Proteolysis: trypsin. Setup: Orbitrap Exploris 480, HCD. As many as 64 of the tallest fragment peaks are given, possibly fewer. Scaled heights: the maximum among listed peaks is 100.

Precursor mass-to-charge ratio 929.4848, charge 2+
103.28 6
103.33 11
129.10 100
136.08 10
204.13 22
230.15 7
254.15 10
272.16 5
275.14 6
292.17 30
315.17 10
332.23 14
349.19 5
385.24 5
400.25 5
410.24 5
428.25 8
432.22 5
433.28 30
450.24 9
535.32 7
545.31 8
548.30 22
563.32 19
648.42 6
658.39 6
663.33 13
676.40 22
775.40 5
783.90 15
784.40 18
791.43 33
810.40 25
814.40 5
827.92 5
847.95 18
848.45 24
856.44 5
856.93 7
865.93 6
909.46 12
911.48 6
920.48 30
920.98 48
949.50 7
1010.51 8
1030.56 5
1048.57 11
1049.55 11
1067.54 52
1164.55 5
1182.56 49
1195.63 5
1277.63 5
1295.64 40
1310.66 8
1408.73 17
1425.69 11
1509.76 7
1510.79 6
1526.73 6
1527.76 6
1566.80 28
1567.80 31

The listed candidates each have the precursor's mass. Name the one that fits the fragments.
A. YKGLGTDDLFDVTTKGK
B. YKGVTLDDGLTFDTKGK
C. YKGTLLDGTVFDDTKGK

(C)
Matched b and y ions by option: 13 for A, 15 for B and 30 for C.

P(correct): 99%
Explained peaks: 129.10 y1-H2O+ | 1067.54 y10+ | 1182.56 y11+ | 920.98 p-NH3++ | 1295.64 y12+ | 791.43 b7+ | 1567.80 y15+ 13C | 433.28 y4+ | 292.17 b2+ | 920.48 p-H2O++ | 1566.80 y15+ | 810.40 y7+ | 848.45 b8+ | 548.30 y5+ | 204.13 y2+ | 676.40 b6+ | 563.32 b5+ | 784.40 y15++ 13C | 847.95 y16++ | 1408.73 y13+ | 783.90 y15++ | 332.23 y3+ | 663.33 y6+ | 909.46 y8+ | 1425.69 b13+ | 1048.57 b10+ | 254.15 internal GTL-H2O | 136.08 immonium Y | 450.24 b4+ | 1010.51 y9+ | 545.31 b5-H2O+ | 1310.66 b12+ | 949.50 b9+ | 230.15 internal TK | 535.32 a5+ | 275.14 b2-NH3+ | 658.39 b6-H2O+ | 1526.73 b14+ | 385.24 internal GTLL | 349.19 b3+ | 400.25 internal KGTL | 1195.63 b11+ | 272.16 internal GTL | 1164.55 y11-H2O+ | 432.22 b4-H2O+ | 1030.56 b10-H2O+ | 1277.63 y12-H2O+ | 775.40 y15-NH3++ | 827.92 b15++ | 856.44 b16++